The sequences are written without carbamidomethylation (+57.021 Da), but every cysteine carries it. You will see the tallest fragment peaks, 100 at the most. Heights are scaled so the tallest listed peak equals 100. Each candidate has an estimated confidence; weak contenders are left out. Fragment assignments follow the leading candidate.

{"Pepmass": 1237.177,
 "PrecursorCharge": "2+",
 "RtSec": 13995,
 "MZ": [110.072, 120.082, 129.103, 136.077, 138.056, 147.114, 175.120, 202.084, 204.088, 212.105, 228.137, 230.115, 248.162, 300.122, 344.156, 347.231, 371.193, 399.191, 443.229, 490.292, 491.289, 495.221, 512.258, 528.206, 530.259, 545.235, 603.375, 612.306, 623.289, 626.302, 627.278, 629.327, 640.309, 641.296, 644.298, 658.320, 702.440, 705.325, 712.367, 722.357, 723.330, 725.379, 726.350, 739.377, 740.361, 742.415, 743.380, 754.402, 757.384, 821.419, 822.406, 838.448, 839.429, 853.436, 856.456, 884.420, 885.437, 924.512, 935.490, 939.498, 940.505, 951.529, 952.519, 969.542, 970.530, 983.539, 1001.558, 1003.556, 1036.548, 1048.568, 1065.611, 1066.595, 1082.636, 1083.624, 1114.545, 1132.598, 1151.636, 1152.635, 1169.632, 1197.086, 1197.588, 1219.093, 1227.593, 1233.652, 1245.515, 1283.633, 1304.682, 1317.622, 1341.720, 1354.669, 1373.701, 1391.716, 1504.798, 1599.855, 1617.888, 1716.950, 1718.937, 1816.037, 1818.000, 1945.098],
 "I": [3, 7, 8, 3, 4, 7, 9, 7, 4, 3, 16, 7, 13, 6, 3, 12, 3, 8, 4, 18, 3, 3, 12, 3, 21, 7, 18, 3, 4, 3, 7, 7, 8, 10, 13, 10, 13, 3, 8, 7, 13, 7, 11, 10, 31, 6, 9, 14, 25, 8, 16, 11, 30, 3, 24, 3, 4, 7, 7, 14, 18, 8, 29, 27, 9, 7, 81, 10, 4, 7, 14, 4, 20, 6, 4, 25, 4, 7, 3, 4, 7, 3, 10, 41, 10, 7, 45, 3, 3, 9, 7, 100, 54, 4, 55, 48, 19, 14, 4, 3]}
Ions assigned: 129.103 [y1-H2O], 147.114 [y1], 228.137 [b2], 248.162 [y2], 347.231 [y3], 399.191 [b4-NH3], 983.539 [y9-H2O], 1001.558 [y9], 1132.598 [y10], 1233.652 [y11], 1304.682 [y12], 1373.701 [y13-H2O], 1391.716 [y13], 1504.798 [y14], 1617.888 [y15], 1716.950 [y16], 1816.037 [y17]
Ranking:
1. LNTSIQ[+0.9840]VVLLSATMPTDVLEVTK 0.55
2. LN[+0.9840]TSIQVVLLSATMPTDVLEVTK 0.30
Species: Homo sapiens; Precursor neutral mass: 2472.339 Da

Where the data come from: The origin of the sample is Homo sapiens. Experimental condition: material: cell line; strain: IOSE397. Proteins were cut into peptides with trypsin. Fragmentation was carried out by HCD.